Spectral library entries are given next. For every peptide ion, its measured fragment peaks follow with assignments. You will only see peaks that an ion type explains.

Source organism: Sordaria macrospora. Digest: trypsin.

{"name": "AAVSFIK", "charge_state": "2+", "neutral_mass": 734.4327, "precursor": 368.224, "masses": [60.04,72.08,84.08,86.10,115.09,120.08,129.10,130.09,143.08,143.12,147.11,159.11,171.11,187.11,207.11,233.16,235.11,242.15,242.18,260.20,261.16,297.19,316.17,334.18,348.19,407.26,494.30,575.35,593.37,664.40], "heights": [132,6567,616,3013,10000,1566,1404,895,5879,1320,2478,169,650,424,430,517,1349,138,253,2393,128,175,2600,1654,234,1544,5142,211,3831,798], "ann": ["imm S","imm V","imm K-NH3","imm L/I","a2","imm F","y1-H2O","y1-NH3","b2","internal AV-CO","y1","internal VS-CO","internal AV","internal VS","internal SF-CO","internal FI-CO","internal SF","b3","y2-H2O","y2","internal FI","y5 2+","internal VSF-H2O","internal VSF","internal SFI","y3","y4","y5-H2O","y5","y6"]}
Conf.: 99%

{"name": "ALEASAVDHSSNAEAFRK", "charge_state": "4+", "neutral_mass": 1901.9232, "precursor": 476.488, "masses": [147.11,157.13,159.08,173.09,183.08,185.13,201.09,215.14,225.10,243.13,253.09,303.21,450.28,521.32,565.27,632.35,650.36,721.40,786.88,835.44,922.46,1009.51,1146.56,1261.59,1343.64,1360.66,1431.70,1500.71,1518.73,1700.79], "heights": [376,10000,750,1530,849,2874,921,746,436,490,1054,410,1128,4070,545,300,2869,1776,272,394,1056,2238,2174,2275,1110,2288,1454,400,3193,614], "ann": ["y1","a2","internal AS","internal EA-CO","internal EA-H2O","b2","internal EA","internal LE-CO","internal HS","internal LE","internal DH","y2","y3","y4","y10-NH3 2+","y5-H2O","y5","y6","y15-NH3 2+","y7","y8","y9","y10","y11","y12-NH3","y12","y13","y14-H2O","y14","y16-H2O"]}
Conf.: 99%

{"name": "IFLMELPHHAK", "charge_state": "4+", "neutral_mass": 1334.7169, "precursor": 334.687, "masses": [104.05,110.07,120.08,129.10,130.09,147.11,181.11,200.14,207.12,209.10,215.14,217.14,218.15,225.12,233.09,233.16,235.12,243.13,245.13,261.09,261.16,275.12,295.16,337.20,346.16,351.70,355.21,372.18,374.24,392.20,407.22,443.21,474.26,492.27,521.24,589.32,702.40], "heights": [1831,2013,5264,1622,1024,1128,408,229,631,2006,2429,805,881,260,699,6040,3005,439,846,2054,10000,2568,4009,437,316,399,4058,1443,5400,434,453,754,527,4150,726,4236,452], "ann": ["imm M","imm H","imm F","y1-H2O","y1-NH3","y1","internal HA-CO","y2-H2O","internal PH-CO","internal HA","internal EL-CO","internal LM-CO","y2","internal EL-H2O","internal ME-CO","a2","internal PH","internal EL","internal LM","internal ME","b2","internal HH","y5 2+","y3-H2O","internal HHA","y6 2+","y3","internal PHH","b3","internal FLM","y7-H2O 2+","internal PHHA","y4-H2O","y4","internal FLME","y5","y6"]}
Conf.: 99%

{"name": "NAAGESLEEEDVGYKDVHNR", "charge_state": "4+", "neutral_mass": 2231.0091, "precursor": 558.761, "masses": [159.08,169.06,173.13,175.12,186.09,187.07,201.12,217.08,240.10,241.08,243.13,245.08,256.09,257.12,258.11,259.09,263.15,274.10,289.16,345.14,426.22,503.16,512.21,513.20,525.29,530.22,640.32,768.41,931.47,988.49,1087.55,1202.59,1331.63,1442.66,1460.67,1571.71,1589.71], "heights": [830,1262,2915,1565,5889,2120,1060,603,1058,1782,389,795,943,1545,580,1078,388,1078,2136,370,2034,375,1011,751,4233,1078,5093,3186,1165,10000,5137,2410,1703,966,3210,2067,3760], "ann": ["internal GE-CO","b2-NH3","internal SL-CO","y1","b2","internal GE","internal SL","internal ES","b3-NH3","internal EE-H2O","internal LE","internal ED","internal GES-H2O","b3","internal AGE","internal EE","y4 2+","internal GES","y2","internal AGES","y3","internal EEED","b6-H2O","b6-NH3","y4","b6","y5","y6","y7","y8","y9","y10","y11","y12-H2O","y12","y13-H2O","y13"]}
Conf.: 99%

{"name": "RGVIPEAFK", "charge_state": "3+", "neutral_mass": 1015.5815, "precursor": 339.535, "masses": [72.08,84.08,86.10,112.09,120.08,129.10,130.09,147.11,185.16,197.10,199.11,201.09,213.16,214.13,227.10,276.17,285.20,294.18,296.16,298.14,313.20,365.22,398.29,426.28,445.21,476.25,494.26,591.31], "heights": [2001,901,10000,110,693,1434,696,1483,1580,137,836,144,168,549,1703,185,4700,1067,858,2146,8838,1600,3198,2996,523,721,1276,3281], "ann": ["imm V","imm K-NH3","imm L/I","imm R-NH3","imm F","y1-H2O","y1-NH3","y1","internal VI-CO","b2-NH3","internal PE-CO","internal EA","internal VI","b2","internal PE","y2-H2O","a3","y2","y5 2+","internal PEA","b3","y3","a4","b4","internal PEAF","y4-H2O","y4","y5"]}
Conf.: 99%